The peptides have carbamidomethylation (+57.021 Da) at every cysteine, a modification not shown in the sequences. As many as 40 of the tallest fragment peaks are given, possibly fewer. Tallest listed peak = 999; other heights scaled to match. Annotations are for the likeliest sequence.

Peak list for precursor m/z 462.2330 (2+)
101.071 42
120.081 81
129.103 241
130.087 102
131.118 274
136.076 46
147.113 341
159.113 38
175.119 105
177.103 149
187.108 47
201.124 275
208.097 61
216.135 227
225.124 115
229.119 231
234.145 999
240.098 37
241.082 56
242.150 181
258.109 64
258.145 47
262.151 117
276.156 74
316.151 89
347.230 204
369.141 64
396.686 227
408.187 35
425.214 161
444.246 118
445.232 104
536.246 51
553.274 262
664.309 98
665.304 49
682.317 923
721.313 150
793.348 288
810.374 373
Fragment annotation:
101.071: imm(Q)
136.076: imm(Y)
175.119: y1
225.124: b2-NH3
240.098: internal-QE-H2O
242.150: b2
258.109: internal-QE
262.151: y2
396.686: y6-H2O 2+
408.187: y3-NH3
425.214: y3
536.246: y4-NH3
553.274: y4
664.309: y5-H2O
682.317: y5
793.348: y6-NH3
810.374: y6
Peptide candidates:
1. IQEQYSR [confident, 99%]
PTMs: none; Molecular formula: C39H62N12O14; Matched intensity: 44%; Bond coverage: 6 of 6; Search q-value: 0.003; Protein's organism: Gallus gallus; Precursor neutral mass: 922.451 Da

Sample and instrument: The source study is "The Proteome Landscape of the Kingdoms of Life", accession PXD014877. Sample details: organism: Gallus gallus; fraction: high-pH fraction 7. Digestion protease: trypsin. Which instrument and fragmentation? Q Exactive and HCD.